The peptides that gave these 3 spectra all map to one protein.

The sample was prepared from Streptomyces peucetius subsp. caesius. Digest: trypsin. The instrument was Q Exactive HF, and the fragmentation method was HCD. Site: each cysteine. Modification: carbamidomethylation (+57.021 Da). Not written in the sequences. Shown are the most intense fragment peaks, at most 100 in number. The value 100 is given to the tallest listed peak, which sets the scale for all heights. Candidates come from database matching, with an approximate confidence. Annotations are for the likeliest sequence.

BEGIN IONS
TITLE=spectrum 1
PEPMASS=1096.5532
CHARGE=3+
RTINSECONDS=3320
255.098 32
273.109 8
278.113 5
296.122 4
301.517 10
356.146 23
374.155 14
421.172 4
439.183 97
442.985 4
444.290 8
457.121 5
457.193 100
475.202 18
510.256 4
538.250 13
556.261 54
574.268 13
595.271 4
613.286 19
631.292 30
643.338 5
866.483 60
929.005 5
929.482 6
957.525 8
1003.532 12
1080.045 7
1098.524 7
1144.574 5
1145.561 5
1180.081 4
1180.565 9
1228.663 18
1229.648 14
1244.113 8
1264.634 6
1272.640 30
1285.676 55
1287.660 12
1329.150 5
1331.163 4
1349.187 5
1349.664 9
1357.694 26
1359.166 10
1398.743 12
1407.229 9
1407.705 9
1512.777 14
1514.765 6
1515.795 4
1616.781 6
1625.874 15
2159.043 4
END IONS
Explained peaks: 457.19 = b4-H2O | 866.48 = y8 | 1285.68 = y12 | 556.26 = b5-H2O | 255.10 = b2-H2O | 1272.64 = y25²⁺ | 631.29 = b6 | 1357.69 = y27²⁺ | 356.15 = b3-H2O | 613.29 = b6-H2O | 1228.66 = y11 | 475.20 = b4 | 1625.87 = y15 | 1512.78 = y14 | 374.16 = b3 | 574.27 = b5 | 1398.74 = y13 | 1003.53 = y9 | 1407.23 = y28²⁺ | 1244.11 = y24²⁺ | 444.29 = y4 | 273.11 = b2 | 1080.05 = y20²⁺ | 1349.19 = y27-NH3²⁺ | 643.34 = y12²⁺ | 1144.57 = y21²⁺ | 1180.08 = y22²⁺
Assignment: [+42.0106]-TETTVGIGGAAESTDMVLNIGPQHPSTHGVLR [almost certain, 99%]

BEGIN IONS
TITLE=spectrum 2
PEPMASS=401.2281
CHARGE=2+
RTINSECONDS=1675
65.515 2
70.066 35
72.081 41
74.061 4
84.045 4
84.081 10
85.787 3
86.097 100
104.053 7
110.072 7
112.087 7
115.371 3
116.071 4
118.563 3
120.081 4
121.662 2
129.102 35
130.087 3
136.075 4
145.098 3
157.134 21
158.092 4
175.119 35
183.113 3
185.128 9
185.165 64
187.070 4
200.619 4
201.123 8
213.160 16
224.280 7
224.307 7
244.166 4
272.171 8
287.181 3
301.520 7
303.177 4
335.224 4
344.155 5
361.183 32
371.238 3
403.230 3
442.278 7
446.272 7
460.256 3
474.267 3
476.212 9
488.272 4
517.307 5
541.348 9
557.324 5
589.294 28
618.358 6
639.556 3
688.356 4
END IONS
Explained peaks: 86.10 = Imm-L/I | 185.17 = a2 | 72.08 = Imm-V | 175.12 = y1 | 361.18 = y3 | 589.29 = y5 | 213.16 = b2 | 476.21 = y4 | 112.09 = Imm-R-NH3 | 344.16 = y3-NH3 | 158.09 = y1-NH3 | 84.05 = Imm-E-H2O | 187.07 = GE internal | 688.36 = y6
Assignment: LVLDGER [highly likely, 95%]

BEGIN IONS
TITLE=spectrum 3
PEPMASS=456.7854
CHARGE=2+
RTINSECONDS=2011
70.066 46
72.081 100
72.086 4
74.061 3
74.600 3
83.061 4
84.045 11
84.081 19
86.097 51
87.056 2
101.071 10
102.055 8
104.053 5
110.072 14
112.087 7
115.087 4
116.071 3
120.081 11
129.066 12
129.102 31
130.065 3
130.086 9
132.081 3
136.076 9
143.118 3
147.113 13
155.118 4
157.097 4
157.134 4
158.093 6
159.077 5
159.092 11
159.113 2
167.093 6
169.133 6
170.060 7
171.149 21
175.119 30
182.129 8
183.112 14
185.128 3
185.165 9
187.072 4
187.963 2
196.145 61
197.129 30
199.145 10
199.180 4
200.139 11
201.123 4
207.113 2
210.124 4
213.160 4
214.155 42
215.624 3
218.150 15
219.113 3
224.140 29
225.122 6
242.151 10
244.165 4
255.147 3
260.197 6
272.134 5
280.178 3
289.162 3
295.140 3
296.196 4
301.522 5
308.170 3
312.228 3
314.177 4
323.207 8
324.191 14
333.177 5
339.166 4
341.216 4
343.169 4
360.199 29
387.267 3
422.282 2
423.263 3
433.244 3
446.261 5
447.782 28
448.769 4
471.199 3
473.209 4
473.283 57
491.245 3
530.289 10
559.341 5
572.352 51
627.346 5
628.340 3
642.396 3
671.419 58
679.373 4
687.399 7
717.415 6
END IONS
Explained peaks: 72.08 = Imm-V | 671.42 = y6 | 473.28 = y4 | 572.35 = y5 | 86.10 = Imm-L/I | 214.16 = a2 | 175.12 = y1 | 360.20 = y3 | 224.14 = b2-H2O | 447.78 = precursor-H2O²⁺ | 171.15 = VV-CO internal | 324.19 = b3-NH3 | 84.05 = Imm-Q-NH3 | 199.15 = VV internal | 242.15 = b2 | 101.07 = a1 | 185.17 = IV-CO internal | 323.21 = b3-H2O | 112.09 = Imm-R-NH3 | 158.09 = y1-NH3 | 225.12 = b2-NH3 | 272.13 = y2-NH3 | 343.17 = y3-NH3 | 213.16 = IV internal | 157.13 = LA-CO internal | 341.22 = b3 | 423.26 = b4-NH3 | 312.23 = IVV internal | 289.16 = y2 | 185.13 = LA internal | 87.06 = Imm-N
Assignment: QIVVLANR [almost certain, 99%]

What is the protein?
NADH-quinone oxidoreductase subunit D (nuoD, A0ABY6ICL7).

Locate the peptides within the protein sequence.
TETTVGIGGAAESTDMVLNIGPQHPSTHGVLR (2-33), LVLDGER (36-42), QIVVLANR (68-75).

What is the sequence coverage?
47 of 380 residues, which is 12%.